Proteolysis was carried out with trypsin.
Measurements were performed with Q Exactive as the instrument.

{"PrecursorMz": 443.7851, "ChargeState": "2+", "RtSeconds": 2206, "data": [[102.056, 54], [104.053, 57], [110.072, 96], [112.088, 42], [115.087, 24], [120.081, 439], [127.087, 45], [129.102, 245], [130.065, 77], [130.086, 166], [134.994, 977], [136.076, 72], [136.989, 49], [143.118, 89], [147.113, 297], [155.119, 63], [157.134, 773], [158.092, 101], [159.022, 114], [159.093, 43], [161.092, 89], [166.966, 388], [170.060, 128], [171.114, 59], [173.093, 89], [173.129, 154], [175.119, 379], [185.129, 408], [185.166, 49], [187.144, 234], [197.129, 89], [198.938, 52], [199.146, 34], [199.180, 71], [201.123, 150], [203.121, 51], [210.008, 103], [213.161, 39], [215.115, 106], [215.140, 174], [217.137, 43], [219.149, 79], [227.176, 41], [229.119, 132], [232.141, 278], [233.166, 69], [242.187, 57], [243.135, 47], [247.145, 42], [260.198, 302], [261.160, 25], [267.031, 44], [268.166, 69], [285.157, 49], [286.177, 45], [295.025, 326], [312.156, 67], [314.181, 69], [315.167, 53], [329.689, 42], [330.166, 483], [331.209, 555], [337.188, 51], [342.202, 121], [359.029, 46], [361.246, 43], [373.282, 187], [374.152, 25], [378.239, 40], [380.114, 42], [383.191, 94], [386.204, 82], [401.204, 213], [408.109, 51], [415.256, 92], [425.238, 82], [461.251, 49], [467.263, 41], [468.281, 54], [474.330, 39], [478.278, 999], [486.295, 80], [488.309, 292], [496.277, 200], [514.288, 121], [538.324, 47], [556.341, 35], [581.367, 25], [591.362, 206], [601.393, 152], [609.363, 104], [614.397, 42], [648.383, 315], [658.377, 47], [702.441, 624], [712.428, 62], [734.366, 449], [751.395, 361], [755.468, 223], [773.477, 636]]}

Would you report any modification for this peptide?
Negative.

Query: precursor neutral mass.
885.556 Da; that is (m/z − 1.00728) times 2.

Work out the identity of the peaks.
147.113 -> y1 +K, 260.198 -> y2 +L, 373.282 -> y3 +L, 488.309 -> y4 +D, 601.393 -> y5 +I, 702.441 -> y6 +T, 773.477 -> y7 +A, 185.129 -> b2 +IA, 286.177 -> b3 +T, 514.288 -> b5 +ID, 129.102 -> y1-18, 130.086 -> y1-17, 242.187 -> y2-18, 755.468 -> y7-18, 378.239 -> y7-18^2+, 268.166 -> b3-18, 496.277 -> b5-18, 609.363 -> b6-18, 157.134 -> a2, 486.295 -> a5, 312.156 -> int TID-18, 330.166 -> int TID, 342.202 -> int IDL, 401.204 -> int ATID

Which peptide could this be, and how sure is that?
IATIDLLK (confidence 99%)

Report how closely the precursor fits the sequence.
Calculated m/z: 443.7840; error: +2.4 ppm.

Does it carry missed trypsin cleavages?
No site was missed.

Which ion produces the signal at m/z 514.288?
The identity of the m/z 514.288 peak is b5: the first 5 residues (IATID), charge 1+.

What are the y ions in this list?
y1, y2, y3, y4, y5, y6 and y7.